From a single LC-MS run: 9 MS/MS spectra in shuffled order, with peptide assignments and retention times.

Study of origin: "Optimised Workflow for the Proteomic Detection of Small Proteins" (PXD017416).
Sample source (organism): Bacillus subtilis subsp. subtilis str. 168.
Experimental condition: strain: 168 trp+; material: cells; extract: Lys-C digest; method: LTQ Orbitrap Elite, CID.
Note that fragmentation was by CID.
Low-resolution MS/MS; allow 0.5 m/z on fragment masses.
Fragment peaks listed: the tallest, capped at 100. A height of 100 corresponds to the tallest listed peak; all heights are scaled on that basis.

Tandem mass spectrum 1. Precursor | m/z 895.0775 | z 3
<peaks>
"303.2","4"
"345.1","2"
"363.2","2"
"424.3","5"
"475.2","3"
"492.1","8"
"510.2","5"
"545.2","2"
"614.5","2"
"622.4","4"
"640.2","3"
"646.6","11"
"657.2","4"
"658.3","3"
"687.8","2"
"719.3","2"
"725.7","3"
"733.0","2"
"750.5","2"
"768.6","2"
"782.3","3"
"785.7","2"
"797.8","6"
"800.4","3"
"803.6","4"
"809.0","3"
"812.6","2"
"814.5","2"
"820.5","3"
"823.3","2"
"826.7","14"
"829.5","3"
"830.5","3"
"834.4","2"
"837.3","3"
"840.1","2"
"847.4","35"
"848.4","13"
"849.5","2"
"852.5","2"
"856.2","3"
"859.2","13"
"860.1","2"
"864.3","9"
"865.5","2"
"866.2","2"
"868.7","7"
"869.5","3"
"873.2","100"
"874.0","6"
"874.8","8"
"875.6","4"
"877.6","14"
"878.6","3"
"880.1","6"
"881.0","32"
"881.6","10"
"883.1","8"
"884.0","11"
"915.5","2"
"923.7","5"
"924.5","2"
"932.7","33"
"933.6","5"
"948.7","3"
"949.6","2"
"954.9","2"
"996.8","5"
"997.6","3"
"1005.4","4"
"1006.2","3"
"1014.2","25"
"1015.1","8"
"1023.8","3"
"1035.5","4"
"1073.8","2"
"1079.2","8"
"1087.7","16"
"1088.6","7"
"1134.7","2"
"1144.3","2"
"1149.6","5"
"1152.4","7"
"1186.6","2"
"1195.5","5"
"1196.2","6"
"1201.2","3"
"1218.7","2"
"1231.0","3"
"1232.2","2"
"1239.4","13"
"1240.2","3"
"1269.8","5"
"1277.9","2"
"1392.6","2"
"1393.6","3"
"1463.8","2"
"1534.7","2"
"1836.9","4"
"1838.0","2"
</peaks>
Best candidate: [Carbamyl]-YSSEFYGPFRDAANSTPQFGDRK 90%
Peak labels:
y7: 847.4
y17 2+: 932.7
y18 2+: 1014.2
y19 2+: 1087.7
b7: 877.6
y22 3+: 826.7
b7-H2O or b15-H2O 2+: 859.2
y7 isotope: 848.4
y22 2+: 1239.4
y12 2+: 646.6
b4-H2O: 492.1
y10: 1149.6
b4: 510.2
b5: 657.2
b16: 1836.9
y2: 303.2
y9: 1035.5
y5: 622.4
y7-NH3: 830.5
y8: 948.7
b7 isotope: 878.6
y7-H2O: 829.5
y4: 475.2
y8 isotope: 949.6
y6: 750.5
b12: 1463.8
b11: 1392.6
b3-H2O: 363.2
b13: 1534.7
b16 isotope: 1838.0
Elution time: 103.2 minutes

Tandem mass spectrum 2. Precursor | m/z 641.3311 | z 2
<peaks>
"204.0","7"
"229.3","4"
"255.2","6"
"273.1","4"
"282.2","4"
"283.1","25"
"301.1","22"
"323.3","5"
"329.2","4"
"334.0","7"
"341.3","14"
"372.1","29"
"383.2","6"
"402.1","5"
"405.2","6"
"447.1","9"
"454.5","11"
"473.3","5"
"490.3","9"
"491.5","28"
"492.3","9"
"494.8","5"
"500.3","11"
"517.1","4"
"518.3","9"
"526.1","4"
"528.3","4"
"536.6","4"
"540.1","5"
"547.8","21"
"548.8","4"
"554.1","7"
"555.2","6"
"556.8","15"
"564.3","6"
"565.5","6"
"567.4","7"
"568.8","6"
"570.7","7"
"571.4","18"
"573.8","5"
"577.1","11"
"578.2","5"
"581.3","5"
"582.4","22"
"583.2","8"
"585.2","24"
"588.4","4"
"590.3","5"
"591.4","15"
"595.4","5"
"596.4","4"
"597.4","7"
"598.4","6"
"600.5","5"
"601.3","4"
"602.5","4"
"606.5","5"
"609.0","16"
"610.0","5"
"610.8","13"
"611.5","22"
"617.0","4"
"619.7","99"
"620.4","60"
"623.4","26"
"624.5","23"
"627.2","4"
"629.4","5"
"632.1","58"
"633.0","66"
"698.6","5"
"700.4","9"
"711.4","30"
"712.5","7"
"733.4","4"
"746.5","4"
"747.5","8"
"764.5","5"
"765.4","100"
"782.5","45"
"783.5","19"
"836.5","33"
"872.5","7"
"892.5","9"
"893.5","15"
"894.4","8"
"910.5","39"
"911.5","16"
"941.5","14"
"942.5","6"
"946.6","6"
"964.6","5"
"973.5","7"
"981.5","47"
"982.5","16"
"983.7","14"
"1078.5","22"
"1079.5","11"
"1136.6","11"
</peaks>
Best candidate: [Carbamyl]-GSIAQAEQLHGK 85%
Peak labels:
y7-NH3: 765.4
precursor-H2O 2+: 632.1
y9: 981.5
y7: 782.5
y8: 910.5
y6: 711.4
b4: 372.1
y9 2+: 491.5
b3-H2O: 283.1
y5: 582.4
b3: 301.1
b10: 1078.5
y10 2+: 547.8
y7 isotope: 783.5
b6: 571.4
y9 isotope: 982.5
y8 isotope: 911.5
y8-NH3: 893.5
y11 2+: 591.4
y3: 341.3
b9: 941.5
b10 isotope: 1079.5
b5: 500.3
b7: 700.4
y8-H2O: 892.5
y8-NH3 isotope: 894.4
y5 isotope: 583.2
y6 isotope: 712.5
b9 isotope: 942.5
y5-H2O: 564.3
y3-H2O: 323.3
a3: 273.1
Elution time: 41.7 minutes

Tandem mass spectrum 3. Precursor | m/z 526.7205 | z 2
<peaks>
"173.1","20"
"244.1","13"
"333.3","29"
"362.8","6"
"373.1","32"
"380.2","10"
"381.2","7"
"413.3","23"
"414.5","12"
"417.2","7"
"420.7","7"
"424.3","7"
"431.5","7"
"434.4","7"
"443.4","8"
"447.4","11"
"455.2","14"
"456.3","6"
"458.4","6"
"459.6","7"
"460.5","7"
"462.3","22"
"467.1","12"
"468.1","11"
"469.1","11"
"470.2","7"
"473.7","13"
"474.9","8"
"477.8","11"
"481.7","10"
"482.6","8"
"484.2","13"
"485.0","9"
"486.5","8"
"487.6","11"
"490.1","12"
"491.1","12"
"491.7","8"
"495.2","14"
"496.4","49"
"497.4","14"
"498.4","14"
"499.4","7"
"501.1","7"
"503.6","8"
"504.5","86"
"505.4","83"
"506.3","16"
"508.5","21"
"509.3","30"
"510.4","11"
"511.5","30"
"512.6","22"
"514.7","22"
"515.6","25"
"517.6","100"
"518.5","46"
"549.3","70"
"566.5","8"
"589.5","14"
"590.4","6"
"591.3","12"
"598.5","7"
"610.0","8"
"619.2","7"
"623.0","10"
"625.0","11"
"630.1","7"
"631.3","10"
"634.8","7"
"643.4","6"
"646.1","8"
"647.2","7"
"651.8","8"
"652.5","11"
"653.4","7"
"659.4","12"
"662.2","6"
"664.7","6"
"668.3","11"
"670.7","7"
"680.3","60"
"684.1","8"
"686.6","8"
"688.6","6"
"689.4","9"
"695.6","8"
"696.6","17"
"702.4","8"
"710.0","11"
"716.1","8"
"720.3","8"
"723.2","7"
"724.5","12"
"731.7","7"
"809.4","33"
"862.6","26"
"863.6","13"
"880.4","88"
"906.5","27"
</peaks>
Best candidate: [Carbamyl]-EAEMSEWK 90%
Peak labels:
precursor-H2O 2+: 517.6
y7: 880.4
y4: 549.3
y5: 680.3
y6: 809.4
b3: 373.1
y2: 333.3
y3: 462.3
b1: 173.1
b2: 244.1
b5: 591.3
b6: 720.3
Elution time: 67.1 minutes

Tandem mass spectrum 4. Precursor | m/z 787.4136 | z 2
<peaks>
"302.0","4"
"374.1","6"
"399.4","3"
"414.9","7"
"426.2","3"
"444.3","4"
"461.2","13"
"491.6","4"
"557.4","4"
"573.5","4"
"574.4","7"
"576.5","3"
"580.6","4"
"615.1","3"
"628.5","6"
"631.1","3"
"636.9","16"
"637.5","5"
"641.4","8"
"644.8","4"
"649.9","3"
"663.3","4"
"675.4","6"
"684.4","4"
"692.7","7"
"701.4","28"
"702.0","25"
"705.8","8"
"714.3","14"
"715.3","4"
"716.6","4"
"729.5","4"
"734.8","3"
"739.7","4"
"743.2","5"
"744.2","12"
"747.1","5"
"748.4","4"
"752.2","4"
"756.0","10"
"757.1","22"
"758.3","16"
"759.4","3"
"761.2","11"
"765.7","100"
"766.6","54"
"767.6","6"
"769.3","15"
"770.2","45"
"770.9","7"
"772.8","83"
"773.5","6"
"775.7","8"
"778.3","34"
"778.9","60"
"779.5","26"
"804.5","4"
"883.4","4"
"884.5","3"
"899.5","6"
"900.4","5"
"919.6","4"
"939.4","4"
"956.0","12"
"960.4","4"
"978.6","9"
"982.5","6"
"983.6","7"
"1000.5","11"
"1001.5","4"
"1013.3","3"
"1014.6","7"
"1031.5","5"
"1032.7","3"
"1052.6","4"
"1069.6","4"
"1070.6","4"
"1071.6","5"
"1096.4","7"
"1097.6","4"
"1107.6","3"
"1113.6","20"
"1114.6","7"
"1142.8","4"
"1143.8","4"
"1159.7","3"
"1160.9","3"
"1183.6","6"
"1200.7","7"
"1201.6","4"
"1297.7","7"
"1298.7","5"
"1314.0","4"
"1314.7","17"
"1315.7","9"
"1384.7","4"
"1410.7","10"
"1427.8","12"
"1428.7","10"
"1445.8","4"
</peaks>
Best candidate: [Carbamyl]-EELQARETLSNLK 90%
Peak labels:
b6: 770.2
precursor-H2O 2+: 778.3
y12 2+: 701.4
b9: 1113.6
b11: 1314.7
y11 2+: 636.9
y4: 461.2
b12: 1427.8
b8: 1000.5
b12-NH3: 1410.7
b12 isotope: 1428.7
b11 isotope: 1315.7
y5: 574.4
b11-NH3: 1297.7
y9-NH3: 1014.6
b9 isotope: 1114.6
b10: 1200.7
b10-NH3: 1183.6
y6: 675.4
b7: 899.5
b8-H2O: 982.5
b11-NH3 isotope: 1298.7
y9: 1031.5
b10 isotope: 1201.6
y12-NH3: 1384.7
y7: 804.5
y4-NH3: 444.3
b2: 302.0
b8 isotope: 1001.5
y10: 1159.7
Elution time: 71.8 minutes

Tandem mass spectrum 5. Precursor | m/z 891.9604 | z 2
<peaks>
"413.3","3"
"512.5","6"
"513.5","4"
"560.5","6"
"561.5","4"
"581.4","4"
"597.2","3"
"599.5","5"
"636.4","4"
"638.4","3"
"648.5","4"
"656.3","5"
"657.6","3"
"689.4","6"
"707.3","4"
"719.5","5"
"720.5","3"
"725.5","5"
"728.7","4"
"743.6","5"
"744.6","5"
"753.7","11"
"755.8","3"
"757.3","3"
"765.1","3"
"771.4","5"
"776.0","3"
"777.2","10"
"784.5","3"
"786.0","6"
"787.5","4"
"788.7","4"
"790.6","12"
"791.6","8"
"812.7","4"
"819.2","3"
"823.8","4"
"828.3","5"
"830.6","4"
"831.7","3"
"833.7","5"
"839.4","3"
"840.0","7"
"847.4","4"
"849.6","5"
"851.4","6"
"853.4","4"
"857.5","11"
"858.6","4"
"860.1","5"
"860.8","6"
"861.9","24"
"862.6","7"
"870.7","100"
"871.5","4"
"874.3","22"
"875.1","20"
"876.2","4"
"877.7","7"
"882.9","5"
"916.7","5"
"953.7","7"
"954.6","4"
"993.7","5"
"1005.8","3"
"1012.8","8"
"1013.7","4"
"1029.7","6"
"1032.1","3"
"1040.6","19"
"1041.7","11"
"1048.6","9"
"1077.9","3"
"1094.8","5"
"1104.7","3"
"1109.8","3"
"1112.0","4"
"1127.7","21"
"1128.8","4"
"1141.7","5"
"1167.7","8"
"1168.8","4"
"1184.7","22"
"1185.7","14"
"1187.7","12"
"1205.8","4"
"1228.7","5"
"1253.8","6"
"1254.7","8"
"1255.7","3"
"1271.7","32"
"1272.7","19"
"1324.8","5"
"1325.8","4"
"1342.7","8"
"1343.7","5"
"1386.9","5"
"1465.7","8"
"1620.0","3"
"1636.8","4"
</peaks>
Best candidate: VLDLASGSSYTEELK[Carbamyl]K 90%
Peak labels:
y11: 1271.7
y10: 1184.7
y9: 1127.7
y11 isotope: 1272.7
y8: 1040.6
y10 isotope: 1185.7
y6: 790.6
y8 isotope: 1041.7
y14-H2O 2+: 777.2
b14: 1465.7
y11-NH3: 1254.7
y12: 1342.7
y10-NH3: 1167.7
y6 isotope: 791.6
y7: 953.7
y4: 560.5
y5: 689.4
y12 isotope: 1343.7
b7: 656.3
b8-H2O: 725.5
b10: 993.7
b6: 599.5
y10-NH3 isotope: 1168.8
b9: 830.6
y7 isotope: 954.6
b6-H2O: 581.4
y9 isotope: 1128.8
b15: 1636.8
b7-H2O: 638.4
y11-NH3 isotope: 1255.7
Elution time: 90.9 minutes

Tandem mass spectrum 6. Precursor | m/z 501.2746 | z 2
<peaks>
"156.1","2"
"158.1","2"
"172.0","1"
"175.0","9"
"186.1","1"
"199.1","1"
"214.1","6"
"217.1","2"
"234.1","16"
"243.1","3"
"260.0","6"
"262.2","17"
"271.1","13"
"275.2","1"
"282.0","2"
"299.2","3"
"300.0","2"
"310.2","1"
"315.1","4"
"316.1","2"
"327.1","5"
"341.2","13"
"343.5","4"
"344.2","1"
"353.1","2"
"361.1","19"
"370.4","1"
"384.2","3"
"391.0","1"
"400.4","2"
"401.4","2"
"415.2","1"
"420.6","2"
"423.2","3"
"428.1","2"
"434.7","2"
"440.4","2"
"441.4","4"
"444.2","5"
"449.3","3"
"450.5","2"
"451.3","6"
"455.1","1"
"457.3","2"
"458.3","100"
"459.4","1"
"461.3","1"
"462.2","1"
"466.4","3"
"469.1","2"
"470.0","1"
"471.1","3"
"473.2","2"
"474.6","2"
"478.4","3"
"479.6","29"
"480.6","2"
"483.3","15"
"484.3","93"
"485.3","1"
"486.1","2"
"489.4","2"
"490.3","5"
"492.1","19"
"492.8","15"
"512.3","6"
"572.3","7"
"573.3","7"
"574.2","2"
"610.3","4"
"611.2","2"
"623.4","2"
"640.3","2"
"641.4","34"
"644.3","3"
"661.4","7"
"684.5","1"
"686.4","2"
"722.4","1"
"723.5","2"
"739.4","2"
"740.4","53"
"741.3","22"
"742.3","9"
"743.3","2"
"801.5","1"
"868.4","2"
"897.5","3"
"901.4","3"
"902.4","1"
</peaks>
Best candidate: NFVEK[Carbamyl]PPK 90%
Peak labels:
y6: 740.4
y5: 641.4
y6 isotope: 741.3
b3: 361.1
precursor-H2O 2+: 492.1
b2: 262.2
a2: 234.1
y3: 341.2
b5: 661.4
y4: 512.3
b4: 490.3
b5-NH3: 644.3
y5-H2O: 623.4
Elution time: 36.2 minutes

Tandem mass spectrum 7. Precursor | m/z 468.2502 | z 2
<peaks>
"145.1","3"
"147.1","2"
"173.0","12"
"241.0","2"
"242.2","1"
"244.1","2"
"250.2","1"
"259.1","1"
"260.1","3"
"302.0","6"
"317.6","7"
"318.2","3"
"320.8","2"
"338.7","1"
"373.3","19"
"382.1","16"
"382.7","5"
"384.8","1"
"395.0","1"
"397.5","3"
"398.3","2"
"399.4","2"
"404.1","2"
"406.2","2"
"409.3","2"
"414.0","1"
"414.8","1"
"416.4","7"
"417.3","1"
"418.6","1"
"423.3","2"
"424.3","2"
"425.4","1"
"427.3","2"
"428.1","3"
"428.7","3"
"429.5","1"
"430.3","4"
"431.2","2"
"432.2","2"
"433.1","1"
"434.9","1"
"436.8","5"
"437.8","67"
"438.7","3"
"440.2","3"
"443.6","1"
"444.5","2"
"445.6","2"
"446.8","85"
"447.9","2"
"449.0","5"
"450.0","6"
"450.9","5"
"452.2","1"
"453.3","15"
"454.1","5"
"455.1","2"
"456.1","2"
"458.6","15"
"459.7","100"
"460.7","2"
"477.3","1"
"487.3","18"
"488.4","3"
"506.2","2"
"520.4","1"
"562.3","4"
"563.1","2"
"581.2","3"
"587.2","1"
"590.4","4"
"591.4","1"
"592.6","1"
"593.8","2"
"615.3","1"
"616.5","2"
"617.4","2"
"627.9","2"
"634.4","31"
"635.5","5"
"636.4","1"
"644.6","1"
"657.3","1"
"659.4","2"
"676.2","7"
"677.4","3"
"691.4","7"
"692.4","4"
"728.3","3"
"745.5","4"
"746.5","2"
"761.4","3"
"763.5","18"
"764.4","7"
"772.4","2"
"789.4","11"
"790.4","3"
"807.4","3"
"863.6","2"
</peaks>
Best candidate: [Carbamyl]-EEFARIK 90%
Peak labels:
y5: 634.4
y6-H2O 2+: 373.3
y6: 763.5
y4: 487.3
y6 2+: 382.1
b1: 173.0
b6: 789.4
y3: 416.4
b5: 676.2
y6 isotope: 764.4
b2: 302.0
y5 isotope: 635.5
b3: 449.0
b5 isotope: 677.4
b6 isotope: 790.4
y2: 260.1
y4 isotope: 488.4
a1: 145.1
y5-NH3: 617.4
y3 isotope: 417.3
Elution time: 46.5 minutes

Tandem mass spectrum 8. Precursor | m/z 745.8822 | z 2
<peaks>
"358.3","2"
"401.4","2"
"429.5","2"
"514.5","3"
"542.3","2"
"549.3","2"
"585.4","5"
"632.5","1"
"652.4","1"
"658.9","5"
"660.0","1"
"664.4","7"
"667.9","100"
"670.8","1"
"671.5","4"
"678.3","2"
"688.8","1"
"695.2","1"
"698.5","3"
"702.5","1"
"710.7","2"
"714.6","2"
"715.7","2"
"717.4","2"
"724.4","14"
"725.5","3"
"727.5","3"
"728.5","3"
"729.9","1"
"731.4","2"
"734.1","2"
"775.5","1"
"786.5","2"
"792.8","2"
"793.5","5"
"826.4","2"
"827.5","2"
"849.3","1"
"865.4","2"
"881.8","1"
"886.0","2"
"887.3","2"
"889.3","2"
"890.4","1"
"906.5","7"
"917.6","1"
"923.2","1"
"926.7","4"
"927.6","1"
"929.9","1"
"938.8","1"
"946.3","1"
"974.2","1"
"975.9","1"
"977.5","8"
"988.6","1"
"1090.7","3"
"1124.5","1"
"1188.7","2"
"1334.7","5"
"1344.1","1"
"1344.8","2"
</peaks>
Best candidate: [Carbamyl]-IPFLAIEDC[Carbamidomethyl]IEK 90%
Peak labels:
y11 2+: 667.9
y8: 977.5
y7: 906.5
y5: 664.4
y6: 793.5
y11-H2O 2+: 658.9
b5: 585.4
y11: 1334.7
y9: 1090.7
b4: 514.5
b6: 698.5
y4: 549.3
b7: 827.5
Elution time: 151.9 minutes

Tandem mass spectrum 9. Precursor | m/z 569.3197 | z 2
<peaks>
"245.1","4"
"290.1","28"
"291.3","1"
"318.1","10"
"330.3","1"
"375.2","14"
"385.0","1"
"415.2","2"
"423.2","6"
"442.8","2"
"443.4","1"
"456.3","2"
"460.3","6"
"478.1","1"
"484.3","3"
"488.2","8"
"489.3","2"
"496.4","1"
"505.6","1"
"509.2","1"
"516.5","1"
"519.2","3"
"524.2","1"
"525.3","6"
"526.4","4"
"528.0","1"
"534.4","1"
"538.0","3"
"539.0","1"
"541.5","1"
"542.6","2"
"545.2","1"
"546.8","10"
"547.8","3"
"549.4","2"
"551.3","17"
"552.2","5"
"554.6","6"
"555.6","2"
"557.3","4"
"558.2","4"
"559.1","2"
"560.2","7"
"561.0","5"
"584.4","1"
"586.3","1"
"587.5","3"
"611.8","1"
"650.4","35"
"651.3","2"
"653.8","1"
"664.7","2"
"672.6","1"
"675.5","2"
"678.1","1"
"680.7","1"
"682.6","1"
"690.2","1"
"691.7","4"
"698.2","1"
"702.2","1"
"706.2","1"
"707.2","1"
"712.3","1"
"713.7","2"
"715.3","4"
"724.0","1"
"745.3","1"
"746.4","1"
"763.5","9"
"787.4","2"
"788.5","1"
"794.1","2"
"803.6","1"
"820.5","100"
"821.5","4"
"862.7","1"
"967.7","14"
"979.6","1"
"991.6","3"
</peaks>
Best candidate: [Carbamidomethyl]-LFGIVQFEK 85%
Peak labels:
y7: 820.5
y5: 650.4
a2: 290.1
y4: 551.3
y8: 967.7
b3: 375.2
b2: 318.1
y6: 763.5
b4: 488.2
a4: 460.3
y3: 423.2
y4 isotope: 552.2
b6: 715.3
y7 isotope: 821.5
y8 2+: 484.3
b5: 587.5
b8: 991.6
b4 isotope: 489.3
y5 isotope: 651.3
Elution time: 114.0 minutes